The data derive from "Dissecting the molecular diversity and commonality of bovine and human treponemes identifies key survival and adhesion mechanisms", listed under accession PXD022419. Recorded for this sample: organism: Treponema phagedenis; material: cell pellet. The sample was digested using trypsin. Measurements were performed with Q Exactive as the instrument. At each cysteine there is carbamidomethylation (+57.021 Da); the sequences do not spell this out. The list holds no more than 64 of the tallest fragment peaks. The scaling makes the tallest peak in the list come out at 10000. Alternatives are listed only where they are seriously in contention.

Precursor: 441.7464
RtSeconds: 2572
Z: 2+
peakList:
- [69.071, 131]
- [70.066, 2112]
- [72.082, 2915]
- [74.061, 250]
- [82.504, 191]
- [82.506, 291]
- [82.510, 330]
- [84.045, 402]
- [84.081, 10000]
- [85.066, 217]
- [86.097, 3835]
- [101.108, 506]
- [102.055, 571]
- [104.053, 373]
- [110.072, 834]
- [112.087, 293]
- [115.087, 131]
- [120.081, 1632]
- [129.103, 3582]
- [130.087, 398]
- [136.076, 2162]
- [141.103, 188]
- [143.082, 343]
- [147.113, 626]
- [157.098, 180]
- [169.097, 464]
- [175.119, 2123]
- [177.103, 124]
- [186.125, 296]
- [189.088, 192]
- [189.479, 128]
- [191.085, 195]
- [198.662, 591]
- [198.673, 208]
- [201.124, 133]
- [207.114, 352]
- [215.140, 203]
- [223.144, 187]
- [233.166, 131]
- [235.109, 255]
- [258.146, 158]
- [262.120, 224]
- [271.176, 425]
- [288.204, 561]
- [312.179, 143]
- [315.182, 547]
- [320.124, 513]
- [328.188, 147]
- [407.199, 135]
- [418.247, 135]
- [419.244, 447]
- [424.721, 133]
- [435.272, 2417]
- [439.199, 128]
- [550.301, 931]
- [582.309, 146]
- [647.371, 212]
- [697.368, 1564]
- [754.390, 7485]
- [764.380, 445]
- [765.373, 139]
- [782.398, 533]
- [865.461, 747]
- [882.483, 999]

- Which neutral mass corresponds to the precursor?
  Subtract 1.00728 from the m/z and multiply the result by 2: 881.478 Da.

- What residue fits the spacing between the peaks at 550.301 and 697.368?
  The gap amounts to 147.067; the matching residue is phenylalanine (F) at residue mass 147.068.

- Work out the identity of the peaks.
  175.119 (y1 +R), 288.204 (y2 +L), 435.272 (y3 +F), 550.301 (y4 +D), 697.368 (y5 +F), 754.390 (y6 +G), 186.125 (b2 +KG), 271.176 (y2-NH3), 418.247 (y3-NH3), 169.097 (b2-NH3), 315.182 (b3-H2O), 101.108 (a1), 882.483 (precursor), 320.124 (int. GFD), 84.081 (imm K-NH3), 86.097 (imm L/I), 112.087 (imm R-NH3), 120.081 (imm F)

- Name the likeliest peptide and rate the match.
  KGFDFLR
Match confidence: near certain

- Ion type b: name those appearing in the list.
  b2.

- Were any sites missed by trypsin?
  The count is 1, after K1.

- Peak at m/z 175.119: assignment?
  For m/z 175.119, the assignment is y1: the last residue (R), charge 1+.